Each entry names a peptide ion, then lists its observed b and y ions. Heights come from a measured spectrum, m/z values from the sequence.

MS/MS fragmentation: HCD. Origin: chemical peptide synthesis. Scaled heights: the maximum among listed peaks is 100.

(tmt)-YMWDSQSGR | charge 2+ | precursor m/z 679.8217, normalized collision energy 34
BEGIN PEAKS
175.119 : 16 y1
232.140 : 4 y2
319.172 : 5 y3
393.234 : 35 b1
447.231 : 3 y4
524.274 : 25 b2
534.263 : 100 y5
649.290 : 8 y6
710.353 : 11 b3
825.380 : 65 b4
835.369 : 13 y7
912.412 : 9 b5
966.410 : 21 y8
1040.471 : 8 b6
1127.503 : 4 b7
1184.524 : 8 b8
END PEAKS

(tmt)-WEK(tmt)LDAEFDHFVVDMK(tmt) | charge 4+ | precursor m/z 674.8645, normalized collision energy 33
BEGIN PEAKS
376.276 : 14 y1
451.779 : 2 b3²⁺
507.316 : 32 y2
508.321 : 9 b4²⁺
545.292 : 1 b2
552.807 : 5 y7²⁺
565.834 : 19 b5²⁺
577.303 : 100 b10³⁺
601.353 : 4 b6²⁺
622.343 : 43 y3
626.326 : 59 b11³⁺
659.349 : 39 b12³⁺
665.874 : 19 b7²⁺
692.372 : 9 b13³⁺
721.412 : 56 y4
730.714 : 16 b14³⁺
739.408 : 6 b8²⁺
783.895 : 2 y11²⁺
796.922 : 97 b9²⁺
820.480 : 33 y5
865.451 : 18 b10²⁺
938.985 : 1 b11²⁺
967.548 : 7 y6
END PEAKS

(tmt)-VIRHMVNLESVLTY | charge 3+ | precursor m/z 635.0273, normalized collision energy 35
BEGIN PEAKS
182.081 : 33 y1
283.129 : 31 y2
329.239 : 3 b1
433.765 : 3 b5²⁺
483.299 : 5 b6²⁺
540.321 : 21 b7²⁺
596.863 : 16 b8²⁺
598.424 : 4 b3
661.384 : 59 b9²⁺
704.900 : 100 b10²⁺
754.434 : 30 b11²⁺
810.977 : 8 b12²⁺
END PEAKS

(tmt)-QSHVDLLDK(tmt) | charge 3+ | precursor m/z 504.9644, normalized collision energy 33
BEGIN PEAKS
291.664 : 30 b3²⁺
341.198 : 7 b4²⁺
358.229 : 2 b1
376.276 : 19 y1
398.711 : 100 b5²⁺
445.261 : 6 b2
455.253 : 17 b6²⁺
491.303 : 30 y2
511.795 : 2 b7²⁺
569.309 : 2 b8²⁺
582.320 : 15 b3
604.387 : 18 y3
717.471 : 7 y4
796.415 : 2 b5
832.498 : 10 y5
931.566 : 1 y6
END PEAKS

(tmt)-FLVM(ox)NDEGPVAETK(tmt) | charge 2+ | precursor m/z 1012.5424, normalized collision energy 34
BEGIN PEAKS
376.276 : 49 y1
377.239 : 78 b1
477.323 : 64 y2
490.323 : 100 b2
589.391 : 87 b3
606.366 : 31 y3
677.403 : 44 y4
736.427 : 9 b4
776.472 : 2 y5
850.469 : 4 b5
873.524 : 24 y6
930.546 : 44 y7
965.496 : 13 b6
1059.588 : 36 y8
1094.539 : 9 b7
1151.560 : 4 b8
1174.615 : 11 y9
1288.658 : 16 y10
1347.682 : 4 b10
1418.719 : 4 b11
1435.694 : 4 y11
1534.762 : 2 y12
1547.761 : 2 b12
END PEAKS

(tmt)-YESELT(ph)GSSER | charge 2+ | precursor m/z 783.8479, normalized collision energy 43
BEGIN PEAKS
175.119 : 100 y1
304.162 : 14 y2
391.194 : 9 y3
393.234 : 42 b1
478.226 : 8 y4
522.276 : 45 b2
535.247 : 31 y5
609.308 : 36 b3
738.351 : 71 b4
851.435 : 14 b5
1032.449 : 3 b6
END PEAKS